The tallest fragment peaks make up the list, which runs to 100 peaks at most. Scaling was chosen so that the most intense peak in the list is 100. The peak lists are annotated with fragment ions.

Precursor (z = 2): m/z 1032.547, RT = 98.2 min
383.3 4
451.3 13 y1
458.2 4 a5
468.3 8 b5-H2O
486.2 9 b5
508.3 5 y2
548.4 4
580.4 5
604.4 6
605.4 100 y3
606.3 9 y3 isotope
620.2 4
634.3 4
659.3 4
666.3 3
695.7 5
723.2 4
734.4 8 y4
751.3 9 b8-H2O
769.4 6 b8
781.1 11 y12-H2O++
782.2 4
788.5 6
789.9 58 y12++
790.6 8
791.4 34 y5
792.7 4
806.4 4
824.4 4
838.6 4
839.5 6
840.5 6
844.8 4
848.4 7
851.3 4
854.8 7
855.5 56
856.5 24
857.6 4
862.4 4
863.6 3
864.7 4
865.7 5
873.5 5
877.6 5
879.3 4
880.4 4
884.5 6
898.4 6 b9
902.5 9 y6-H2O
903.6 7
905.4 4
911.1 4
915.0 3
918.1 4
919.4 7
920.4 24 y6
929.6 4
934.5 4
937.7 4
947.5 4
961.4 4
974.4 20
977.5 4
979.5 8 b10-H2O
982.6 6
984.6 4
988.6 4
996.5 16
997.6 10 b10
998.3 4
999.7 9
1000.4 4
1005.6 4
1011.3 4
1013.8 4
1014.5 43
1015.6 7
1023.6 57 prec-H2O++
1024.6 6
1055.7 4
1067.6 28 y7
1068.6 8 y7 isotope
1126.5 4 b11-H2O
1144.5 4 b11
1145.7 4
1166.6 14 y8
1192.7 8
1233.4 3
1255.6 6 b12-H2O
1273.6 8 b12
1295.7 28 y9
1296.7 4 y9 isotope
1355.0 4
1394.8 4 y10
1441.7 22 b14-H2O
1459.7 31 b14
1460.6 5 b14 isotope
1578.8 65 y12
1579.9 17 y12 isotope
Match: VGDTIPSVEVFEGEPGK(+304.21)
Conf.: confident
Elemental formula: C86[13C]7H147N19[15N]2O31
Monoisotopic mass: 2063.0747 Da
Bond coverage: 11 of 16
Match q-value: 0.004
Precursor neutral mass: 2063.079 Da
Order not fixed by the main ion series: V1-I5, P6-S7

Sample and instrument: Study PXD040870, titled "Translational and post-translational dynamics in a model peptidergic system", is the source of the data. Derived from Rattus norvegicus. The sample: strain: Sprague Dawley; material: supraoptic nucleus (neuronal cell bodies); group: treatments mixed within TMT plex: control and 48 h water deprivation; fraction: 13. The protease here was trypsin. The instrument in this experiment was Orbitrap Fusion Lumos; ions were fragmented by CID. Fragment m/z values are accurate only to about 0.5.